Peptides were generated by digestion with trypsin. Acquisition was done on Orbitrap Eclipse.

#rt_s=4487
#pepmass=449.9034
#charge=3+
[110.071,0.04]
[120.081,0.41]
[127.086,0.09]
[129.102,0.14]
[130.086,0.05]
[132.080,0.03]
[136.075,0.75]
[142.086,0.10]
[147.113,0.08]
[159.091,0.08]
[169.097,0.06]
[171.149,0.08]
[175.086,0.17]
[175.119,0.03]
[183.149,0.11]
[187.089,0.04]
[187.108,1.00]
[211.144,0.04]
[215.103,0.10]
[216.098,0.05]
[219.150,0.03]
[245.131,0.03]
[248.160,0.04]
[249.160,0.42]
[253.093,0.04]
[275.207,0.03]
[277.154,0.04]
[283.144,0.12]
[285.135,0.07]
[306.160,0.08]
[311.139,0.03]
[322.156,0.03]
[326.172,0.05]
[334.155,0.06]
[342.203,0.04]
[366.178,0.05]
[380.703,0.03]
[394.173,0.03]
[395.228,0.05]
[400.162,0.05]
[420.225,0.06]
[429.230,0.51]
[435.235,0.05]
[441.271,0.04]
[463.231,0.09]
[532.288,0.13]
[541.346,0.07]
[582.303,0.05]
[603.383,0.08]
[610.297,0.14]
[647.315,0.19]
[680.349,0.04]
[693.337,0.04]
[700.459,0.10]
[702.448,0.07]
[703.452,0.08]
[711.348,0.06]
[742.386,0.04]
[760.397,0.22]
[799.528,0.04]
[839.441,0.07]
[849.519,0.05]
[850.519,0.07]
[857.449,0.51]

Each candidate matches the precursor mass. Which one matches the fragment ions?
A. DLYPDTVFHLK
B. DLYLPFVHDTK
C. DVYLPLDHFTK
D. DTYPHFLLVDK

DVYLPLDHFTK, option C. Number of matched b and y ions: 1 for A, 2 for B, 10 for C and 1 for D.

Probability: 99%
Fragment assignments:
187.11: a2+
136.08: Imm-Y
429.23: y7++
857.45: y7+
249.16: int. YL-CO
120.08: Imm-F
760.40: y6+
647.32: y5+
610.30: int. PLDHF
129.10: y1-H2O+
532.29: y4+
183.15: int. LP-CO
215.10: b2+
463.23: int. PLDH
147.11: y1+
285.14: int. HF
839.44: y7-H2O+
711.35: int. PLDHFT
420.23: y7-H2O++
395.23: y3+
130.09: y1-NH3+
326.17: int. PLD
366.18: int. LDH
400.16: int. DHF
277.15: int. YL
110.07: Imm-H
253.09: int. DH
211.14: int. LP
248.16: y2+
742.39: y6-H2O+
380.70: y6++